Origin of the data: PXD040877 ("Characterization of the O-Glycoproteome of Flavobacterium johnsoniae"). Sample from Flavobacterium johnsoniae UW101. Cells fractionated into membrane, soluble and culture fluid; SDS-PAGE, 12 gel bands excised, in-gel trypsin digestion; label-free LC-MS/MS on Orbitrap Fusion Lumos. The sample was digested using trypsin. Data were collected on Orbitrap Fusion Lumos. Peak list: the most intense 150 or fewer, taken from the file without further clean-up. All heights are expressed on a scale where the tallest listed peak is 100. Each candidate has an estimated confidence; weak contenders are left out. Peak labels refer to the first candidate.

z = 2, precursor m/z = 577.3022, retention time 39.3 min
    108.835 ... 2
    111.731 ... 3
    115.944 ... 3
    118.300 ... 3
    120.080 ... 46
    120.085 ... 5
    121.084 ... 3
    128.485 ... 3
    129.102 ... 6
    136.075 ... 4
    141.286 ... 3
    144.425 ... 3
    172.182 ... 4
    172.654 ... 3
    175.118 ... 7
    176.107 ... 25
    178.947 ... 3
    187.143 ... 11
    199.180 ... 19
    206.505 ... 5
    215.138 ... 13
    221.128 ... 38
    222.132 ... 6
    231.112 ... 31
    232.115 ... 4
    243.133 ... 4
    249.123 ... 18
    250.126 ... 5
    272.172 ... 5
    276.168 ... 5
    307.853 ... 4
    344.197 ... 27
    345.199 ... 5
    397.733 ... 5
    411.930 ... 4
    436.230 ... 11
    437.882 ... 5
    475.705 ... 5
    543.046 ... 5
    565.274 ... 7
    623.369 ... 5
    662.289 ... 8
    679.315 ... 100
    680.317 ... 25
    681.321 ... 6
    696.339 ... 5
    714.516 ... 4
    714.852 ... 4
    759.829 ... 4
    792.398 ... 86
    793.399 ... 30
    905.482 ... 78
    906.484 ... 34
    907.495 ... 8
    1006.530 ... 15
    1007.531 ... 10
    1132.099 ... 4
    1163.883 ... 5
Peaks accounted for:
120.080,imm. F
121.084,imm. F iso1
175.118,y1
187.143,int TL-CO
215.138,int TL
221.128,a2
222.132,a2 iso1
231.112,b2-H2O
232.115,b2-H2O iso1
249.123,b2
250.126,b2 iso1
344.197,b3-H2O
345.199,b3-H2O iso1
436.230,y3
565.274,y4
662.289,y5-NH3
679.315,y5
680.317,y5 iso1
681.321,y5 iso2
792.398,y6
793.399,y6 iso1
905.482,y7
906.484,y7 iso1
907.495,y7 iso2
1006.530,y8
1007.531,y8 iso1
Sequence: FTLINENFR [very high]
Modified residues: none
Precursor mass error: -2.5 ppm
Matched intensity: 79%
Bonds covered: 7 of 8
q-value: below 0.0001
From protein: Ribosomal RNA small subunit methyltransferase H (rsmH, A5FIX6)
Protein's organism: Flavobacterium johnsoniae
Observed mass: 1152.590 Da
Order not fixed by the main ion series: N7-F8